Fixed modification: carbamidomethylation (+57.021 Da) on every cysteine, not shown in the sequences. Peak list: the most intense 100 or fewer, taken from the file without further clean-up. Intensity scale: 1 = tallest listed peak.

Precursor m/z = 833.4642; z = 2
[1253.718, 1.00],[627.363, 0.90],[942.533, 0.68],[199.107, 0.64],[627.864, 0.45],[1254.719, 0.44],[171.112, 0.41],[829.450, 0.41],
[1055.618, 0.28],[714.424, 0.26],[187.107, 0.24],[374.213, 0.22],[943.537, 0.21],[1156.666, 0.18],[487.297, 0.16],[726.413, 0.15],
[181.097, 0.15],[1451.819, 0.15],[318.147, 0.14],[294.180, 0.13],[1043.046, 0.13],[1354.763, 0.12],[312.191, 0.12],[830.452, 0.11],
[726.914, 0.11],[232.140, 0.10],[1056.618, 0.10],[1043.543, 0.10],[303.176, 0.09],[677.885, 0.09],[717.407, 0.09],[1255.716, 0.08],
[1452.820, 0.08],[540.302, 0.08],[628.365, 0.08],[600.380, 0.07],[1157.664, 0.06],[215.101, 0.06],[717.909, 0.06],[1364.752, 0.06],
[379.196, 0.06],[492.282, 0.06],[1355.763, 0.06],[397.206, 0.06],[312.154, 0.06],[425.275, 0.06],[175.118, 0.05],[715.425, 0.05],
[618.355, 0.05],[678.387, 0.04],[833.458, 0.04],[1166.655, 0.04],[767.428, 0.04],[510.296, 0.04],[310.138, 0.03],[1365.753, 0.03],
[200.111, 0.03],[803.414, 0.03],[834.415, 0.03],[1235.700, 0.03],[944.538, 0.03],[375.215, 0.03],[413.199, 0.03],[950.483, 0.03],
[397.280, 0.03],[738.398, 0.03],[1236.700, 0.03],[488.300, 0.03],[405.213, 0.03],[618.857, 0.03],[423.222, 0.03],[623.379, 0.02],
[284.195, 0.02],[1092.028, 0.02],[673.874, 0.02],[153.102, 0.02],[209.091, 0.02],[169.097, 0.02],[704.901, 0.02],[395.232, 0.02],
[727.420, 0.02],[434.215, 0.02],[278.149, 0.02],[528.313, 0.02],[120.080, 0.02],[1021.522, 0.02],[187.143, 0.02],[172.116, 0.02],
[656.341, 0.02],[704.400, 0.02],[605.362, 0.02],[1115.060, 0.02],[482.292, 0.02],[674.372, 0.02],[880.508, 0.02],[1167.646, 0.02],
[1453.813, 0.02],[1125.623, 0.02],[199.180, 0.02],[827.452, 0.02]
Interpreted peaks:
175.118 y1 +R
232.140 y2 +G
303.176 y3 +A
374.213 y4 +A
487.297 y5 +I
600.380 y6 +L
714.424 y7 +N
829.450 y8 +D
942.533 y9 +L
1055.618 y10 +I
528.313 y10++
1156.666 y11 +T
1253.718 y12 +P
627.363 y12++
1354.763 y13 +T
677.885 y13++
1451.819 y14 +P
726.413 y14++
215.101 b2 +DV
312.154 b3 +P
413.199 b4 +T
1235.700 y12-H2O
618.355 y12-H2O++
717.407 y14-H2O++
767.428 y15-NH3++
187.107 a2
833.458 prec++
171.112 int PT-CO
181.097 int PT-H2O
199.107 int PT
294.180 int PTI-H2O
312.191 int PTI
397.206 int PTPT
425.275 int PTIL
540.302 int PTILD
623.379 int PTPTIL
172.116 int PT-CO isotope
200.111 int PT isotope
375.215 y4 isotope
488.300 y5 isotope
618.857 y12-H2O++ isotope
627.864 y12++ isotope
628.365 y12++ 2nd isotope
678.387 y13++ isotope
715.425 y7 isotope
717.909 y14-H2O++ isotope
726.914 y14++ isotope
727.420 y14++ 2nd isotope
830.452 y8 isotope
943.537 y9 isotope
944.538 y9 2nd isotope
1056.618 y10 isotope
1157.664 y11 isotope
1236.700 y12-H2O isotope
1254.719 y12 isotope
1255.716 y12 2nd isotope
1355.763 y13 isotope
1452.820 y14 isotope
1453.813 y14 2nd isotope
Leading candidate: DVPTPTILDNLIAAGR, probability 0.99
Mods: none | Monoisotopic mass: 1664.9097 Da | Precursor error: +2.5 ppm | Matched intensity: 88% | Bonds covered: 14 of 15 | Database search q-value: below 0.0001 | Protein match: Esterase (PA2451, Q9I131) | Location: 11-26 | Protein's organism: Pseudomonas aeruginosa

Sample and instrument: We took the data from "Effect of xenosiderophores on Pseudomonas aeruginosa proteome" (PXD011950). The sample comes from Pseudomonas aeruginosa PAO1. Conditions of this sample: strain: PAO1; material: cell lysate; medium: iron-starvation medium. Protease for the digest: trypsin. Acquired on Q Exactive.